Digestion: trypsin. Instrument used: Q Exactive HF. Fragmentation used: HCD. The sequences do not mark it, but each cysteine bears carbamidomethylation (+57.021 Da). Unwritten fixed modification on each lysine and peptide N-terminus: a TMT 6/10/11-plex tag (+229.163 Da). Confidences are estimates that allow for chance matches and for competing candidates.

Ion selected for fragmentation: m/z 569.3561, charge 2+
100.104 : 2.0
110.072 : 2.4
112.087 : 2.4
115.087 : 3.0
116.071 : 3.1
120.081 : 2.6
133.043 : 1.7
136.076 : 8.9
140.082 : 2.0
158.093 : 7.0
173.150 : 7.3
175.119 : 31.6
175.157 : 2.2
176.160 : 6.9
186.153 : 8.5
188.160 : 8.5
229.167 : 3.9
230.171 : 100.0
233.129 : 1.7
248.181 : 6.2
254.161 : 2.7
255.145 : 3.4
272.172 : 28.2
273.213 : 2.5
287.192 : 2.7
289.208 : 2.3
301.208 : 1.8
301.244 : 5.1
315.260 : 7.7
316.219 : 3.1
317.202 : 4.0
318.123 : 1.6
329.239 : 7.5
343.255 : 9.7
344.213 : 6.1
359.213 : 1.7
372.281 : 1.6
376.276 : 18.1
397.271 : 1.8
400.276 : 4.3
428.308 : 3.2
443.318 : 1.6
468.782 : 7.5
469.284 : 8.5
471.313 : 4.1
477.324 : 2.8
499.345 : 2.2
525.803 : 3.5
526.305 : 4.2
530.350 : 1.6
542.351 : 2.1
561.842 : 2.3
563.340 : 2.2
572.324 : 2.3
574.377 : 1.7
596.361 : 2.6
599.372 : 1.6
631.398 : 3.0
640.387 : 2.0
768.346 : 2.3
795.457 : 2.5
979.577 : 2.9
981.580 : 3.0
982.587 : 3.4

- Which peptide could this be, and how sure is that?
  LGAAGYK
Probability: 98%

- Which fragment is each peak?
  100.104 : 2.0 n/a
110.072 : 2.4 n/a
112.087 : 2.4 n/a
115.087 : 3.0 n/a
116.071 : 3.1 n/a
120.081 : 2.6 n/a
133.043 : 1.7 n/a
136.076 : 8.9 imm. Y
140.082 : 2.0 n/a
158.093 : 7.0 n/a
173.150 : 7.3 n/a
175.119 : 31.6 n/a
175.157 : 2.2 n/a
176.160 : 6.9 n/a
186.153 : 8.5 n/a
188.160 : 8.5 n/a
229.167 : 3.9 n/a
230.171 : 100.0 cleaved tag
233.129 : 1.7 n/a
248.181 : 6.2 n/a
254.161 : 2.7 n/a
255.145 : 3.4 n/a
272.172 : 28.2 n/a
273.213 : 2.5 n/a
287.192 : 2.7 n/a
289.208 : 2.3 n/a
301.208 : 1.8 n/a
301.244 : 5.1 n/a
315.260 : 7.7 a1
316.219 : 3.1 n/a
317.202 : 4.0 n/a
318.123 : 1.6 n/a
329.239 : 7.5 n/a
343.255 : 9.7 b1
344.213 : 6.1 n/a
359.213 : 1.7 n/a
372.281 : 1.6 a2
376.276 : 18.1 y1
397.271 : 1.8 n/a
400.276 : 4.3 b2
428.308 : 3.2 n/a
443.318 : 1.6 a3
468.782 : 7.5 n/a
469.284 : 8.5 n/a
471.313 : 4.1 b3
477.324 : 2.8 n/a
499.345 : 2.2 n/a
525.803 : 3.5 n/a
526.305 : 4.2 n/a
530.350 : 1.6 n/a
542.351 : 2.1 b4
561.842 : 2.3 n/a
563.340 : 2.2 n/a
572.324 : 2.3 n/a
574.377 : 1.7 n/a
596.361 : 2.6 y3
599.372 : 1.6 b5
631.398 : 3.0 n/a
640.387 : 2.0 n/a
768.346 : 2.3 n/a
795.457 : 2.5 y6
979.577 : 2.9 n/a
981.580 : 3.0 n/a
982.587 : 3.4 n/a

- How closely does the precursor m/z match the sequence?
  The theoretical m/z is 569.3552, which gives an error of +1.5 ppm.